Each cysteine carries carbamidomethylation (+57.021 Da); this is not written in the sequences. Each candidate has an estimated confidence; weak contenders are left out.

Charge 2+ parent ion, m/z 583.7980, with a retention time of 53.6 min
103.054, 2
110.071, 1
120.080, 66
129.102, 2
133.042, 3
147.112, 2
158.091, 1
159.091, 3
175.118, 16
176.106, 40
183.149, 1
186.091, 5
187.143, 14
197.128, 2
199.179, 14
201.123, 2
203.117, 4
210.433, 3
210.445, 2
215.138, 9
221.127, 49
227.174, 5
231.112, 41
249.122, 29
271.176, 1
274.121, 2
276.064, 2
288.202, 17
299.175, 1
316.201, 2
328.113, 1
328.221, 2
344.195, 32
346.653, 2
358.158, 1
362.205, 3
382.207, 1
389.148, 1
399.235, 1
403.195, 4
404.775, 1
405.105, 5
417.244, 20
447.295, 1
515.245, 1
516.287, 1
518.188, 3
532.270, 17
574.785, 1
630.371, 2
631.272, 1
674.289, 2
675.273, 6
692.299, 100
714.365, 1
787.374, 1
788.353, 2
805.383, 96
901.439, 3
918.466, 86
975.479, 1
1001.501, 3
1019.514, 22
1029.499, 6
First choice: FTLLCDELR - near certain, 99%
Modified residues: only the fixed ones
Elemental formula: C51H83N13O16S
Monoisotopic mass: 1165.5801 Da
Error: +1.1 ppm
Explained intensity: 89%
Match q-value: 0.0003
Precursor neutral mass: 1165.581 Da
Order taken from the database: none
Identified fragments:
ion	m/z
F immonium	120.080
C(cam) immonium	133.042
y1-NH3	158.091
y1	175.118
int(TL-CO)	187.143
int(TL-H2O)	197.128
int(LL-CO)	199.179
int(TL)	215.138
a2	221.127
int(LL)	227.174
b2-H2O	231.112
b2	249.122
y2-NH3	271.176
int(LC)	274.121
int(CD)	276.064
y2	288.202
int(TLL)	328.221
b3-H2O	344.195
y5^2	346.653
int(DEL)	358.158
b3	362.205
int(LCD)	389.148
y3-H2O	399.235
y6^2	403.195
int(CDE)	405.105
y3	417.244
y4-NH3	515.245
int(LCDE)	518.188
y4	532.270
precursor-H2O^2	574.785
y5-H2O	674.289
y5-NH3	675.273
y5	692.299
y6-H2O	787.374
y6-NH3	788.353
y6	805.383
y7-NH3	901.439
y7	918.466
y8-H2O	1001.501
y8	1019.514

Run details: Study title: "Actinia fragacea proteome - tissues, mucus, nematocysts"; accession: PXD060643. The sample material stems from Actinia fragacea. Sample conditions: extract: SDT buffer protein extract, trypsin digest. Peptides were generated by digestion with trypsin. Acquisition instrument: Q Exactive HF.